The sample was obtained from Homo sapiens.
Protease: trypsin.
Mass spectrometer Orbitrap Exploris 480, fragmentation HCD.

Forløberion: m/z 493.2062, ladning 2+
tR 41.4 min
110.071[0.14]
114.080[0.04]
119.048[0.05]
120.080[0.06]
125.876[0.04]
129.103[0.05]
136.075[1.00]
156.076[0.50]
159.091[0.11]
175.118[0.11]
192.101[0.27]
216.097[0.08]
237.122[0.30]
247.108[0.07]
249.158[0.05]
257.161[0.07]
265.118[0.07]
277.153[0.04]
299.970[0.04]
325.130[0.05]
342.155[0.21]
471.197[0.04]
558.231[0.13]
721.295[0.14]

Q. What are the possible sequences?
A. YTYSEWH, probability 99%

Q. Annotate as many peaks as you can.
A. [(156.08, "y1"), (342.16, "y2"), (471.20, "y3"), (558.23, "y4"), (721.30, "y5"), (265.12, "b2"), (247.11, "b2-H2O"), (237.12, "a2"), (110.07, "imm. H"), (136.08, "imm. Y"), (159.09, "imm. W")]

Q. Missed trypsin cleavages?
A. It has none.

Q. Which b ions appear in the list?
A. b2.